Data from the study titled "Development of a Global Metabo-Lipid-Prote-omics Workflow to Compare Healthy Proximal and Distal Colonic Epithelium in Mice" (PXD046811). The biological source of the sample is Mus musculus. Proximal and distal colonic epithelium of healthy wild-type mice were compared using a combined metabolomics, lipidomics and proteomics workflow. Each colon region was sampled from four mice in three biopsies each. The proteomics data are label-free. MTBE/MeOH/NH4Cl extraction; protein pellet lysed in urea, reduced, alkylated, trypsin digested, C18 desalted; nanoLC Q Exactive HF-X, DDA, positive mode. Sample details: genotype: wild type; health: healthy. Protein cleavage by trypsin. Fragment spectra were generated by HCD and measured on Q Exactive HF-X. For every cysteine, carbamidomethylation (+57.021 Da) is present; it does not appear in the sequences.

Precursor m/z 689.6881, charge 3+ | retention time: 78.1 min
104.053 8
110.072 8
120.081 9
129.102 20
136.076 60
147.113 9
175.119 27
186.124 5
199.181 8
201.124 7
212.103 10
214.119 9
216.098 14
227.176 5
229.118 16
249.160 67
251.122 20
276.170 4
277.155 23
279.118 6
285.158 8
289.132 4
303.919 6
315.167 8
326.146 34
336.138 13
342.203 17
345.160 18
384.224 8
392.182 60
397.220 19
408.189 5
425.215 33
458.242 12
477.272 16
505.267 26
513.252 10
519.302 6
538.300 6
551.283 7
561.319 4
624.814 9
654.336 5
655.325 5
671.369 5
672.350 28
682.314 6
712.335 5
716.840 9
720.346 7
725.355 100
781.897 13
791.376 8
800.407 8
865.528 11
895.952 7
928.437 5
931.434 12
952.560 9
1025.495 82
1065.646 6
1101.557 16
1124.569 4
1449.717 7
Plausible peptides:
* YIDLIPNNVPHAATCNVR | 99%
Modifications: only the fixed ones
Molecular formula: C90H143N27O27S
Monoisotopic mass: 2066.0367 Da
Error: +2.8 ppm
Matched intensity: 66%
Bond coverage: 10 of 17
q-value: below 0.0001
Protein match: Cytochrome P450 2C55 (Cyp2c55, Q9D816)
Location: 358-375
Precursor neutral mass: 2066.042 Da
Fragment matches:
725.36  y13^2+
1025.50  y9
249.16  a2
392.18  b3
136.08  imm. Y
326.15  int(PNN)
425.22  int(PNNV)
175.12  y1
505.27  b4
277.16  b2
342.20  int(IDL)
229.12  int(ID)
477.27  a4
781.90  y14^2+
513.25  y9^2+
212.10  int(PN)
716.84  y13-17^2+
214.12  int(NV)
110.07  imm. H
199.18  int(LI-28)
791.38  y7
895.95  y16^2+
720.35  y6
201.12  int(ID-28)
928.44  y8
186.12  int(NV-28)
227.18  int(LI)
1124.57  y10
Looks chimeric with: SQVISPPLAQAIR (2+, m/z 690.41): b2 216.10, b3 315.17, y8 865.53, y9 952.56, y10 1065.65